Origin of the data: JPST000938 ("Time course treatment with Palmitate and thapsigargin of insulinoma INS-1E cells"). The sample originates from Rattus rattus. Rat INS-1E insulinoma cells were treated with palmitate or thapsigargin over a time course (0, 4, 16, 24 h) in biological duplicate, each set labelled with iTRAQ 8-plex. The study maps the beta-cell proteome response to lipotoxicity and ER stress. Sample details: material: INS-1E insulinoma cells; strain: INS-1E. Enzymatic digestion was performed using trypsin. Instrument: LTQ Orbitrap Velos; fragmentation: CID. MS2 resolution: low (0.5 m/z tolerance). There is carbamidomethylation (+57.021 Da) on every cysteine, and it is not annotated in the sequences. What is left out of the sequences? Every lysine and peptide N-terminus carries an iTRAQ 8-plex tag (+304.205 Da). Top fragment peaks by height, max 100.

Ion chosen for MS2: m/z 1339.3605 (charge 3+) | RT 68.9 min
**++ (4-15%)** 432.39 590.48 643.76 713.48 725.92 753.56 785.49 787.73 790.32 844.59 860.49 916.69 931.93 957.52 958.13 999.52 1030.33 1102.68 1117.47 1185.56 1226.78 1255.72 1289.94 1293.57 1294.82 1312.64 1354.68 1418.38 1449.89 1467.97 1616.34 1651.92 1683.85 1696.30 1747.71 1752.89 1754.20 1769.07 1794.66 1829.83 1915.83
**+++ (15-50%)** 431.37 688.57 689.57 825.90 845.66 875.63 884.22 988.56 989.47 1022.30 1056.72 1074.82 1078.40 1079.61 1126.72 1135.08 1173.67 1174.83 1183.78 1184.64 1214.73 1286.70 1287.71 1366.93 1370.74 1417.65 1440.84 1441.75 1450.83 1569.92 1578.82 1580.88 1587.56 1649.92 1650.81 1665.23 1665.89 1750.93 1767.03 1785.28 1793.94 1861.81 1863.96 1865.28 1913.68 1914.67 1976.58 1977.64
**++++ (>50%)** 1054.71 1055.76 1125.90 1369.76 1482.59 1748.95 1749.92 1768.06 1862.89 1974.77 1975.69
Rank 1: GLDYYTGVIYEAVLLQM[Oxidation]PTQAGEEPLGVGSIAAGGR
P(correct): 0.99
Calculated monoisotopic mass: 4015.0555 Da
Backbone bonds with an ion: 19 of 35
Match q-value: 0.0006
Order not fixed by the main ion series: G1-D3, T6-V8, L15-M17, P18-Q20, P25-L26, G27-V28, G29-I31, A32-R36
Explained peaks:
y5	431.37
b3	590.48
y8	688.57
y8 M+1	689.57
b4	753.56
y10	844.59
y19 2+	884.22
b5	916.69
y20 2+ or y11	957.52
b6-H2O	999.52
y12	1054.71
y12 M+1	1055.76
y22 2+	1078.40
b17 2+ or y23-H2O 2+	1125.90
b8	1173.67
y13	1183.78
y13 M+1	1184.64
b9	1286.70
b9 M+1	1287.71
y14	1312.64
y15	1369.76
y15 M+1	1370.74
b23 2+	1417.65
y16	1440.84
y16 M+1	1441.75
b10	1449.89
b11	1578.82
b12	1649.92
b28 2+	1665.23
b13	1748.95
b13 M+1	1749.92
y19	1767.03